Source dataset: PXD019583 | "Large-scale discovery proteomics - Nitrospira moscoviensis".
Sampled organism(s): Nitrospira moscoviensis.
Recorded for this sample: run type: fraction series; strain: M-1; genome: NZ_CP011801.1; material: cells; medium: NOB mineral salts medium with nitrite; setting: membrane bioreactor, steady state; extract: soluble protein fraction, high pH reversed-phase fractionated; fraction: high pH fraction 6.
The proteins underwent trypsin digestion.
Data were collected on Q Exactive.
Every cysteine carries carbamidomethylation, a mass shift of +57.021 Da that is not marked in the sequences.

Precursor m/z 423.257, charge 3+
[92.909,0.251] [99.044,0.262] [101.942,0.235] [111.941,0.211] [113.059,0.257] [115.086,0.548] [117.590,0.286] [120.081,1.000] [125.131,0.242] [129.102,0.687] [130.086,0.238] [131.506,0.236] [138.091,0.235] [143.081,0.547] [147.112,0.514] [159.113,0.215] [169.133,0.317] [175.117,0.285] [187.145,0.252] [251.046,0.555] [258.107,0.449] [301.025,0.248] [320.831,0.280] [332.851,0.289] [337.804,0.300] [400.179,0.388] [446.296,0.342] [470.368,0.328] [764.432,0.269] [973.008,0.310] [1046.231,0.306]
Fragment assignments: 115.086 is a2, 129.102 is y1-H2O, 130.086 is y1-NH3, 143.081 is b2, 147.112 is y1, 258.107 is b3, 400.179 is b5, 446.296 is y4
Sequences that fit:
1. AADAAPVLISVLK (probable, 90%)
Intensity explained: 34%
Bond coverage: 5 of 12
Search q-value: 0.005
Protein match: HEAT repeat domain-containing protein (NITMOv2_1090, A0A0K2G975)
Protein positions: 260-272
Taxon: Nitrospira moscoviensis
Observed mass: 1266.749 Da
Order not shown by the fragments: P6-I9, S10-L12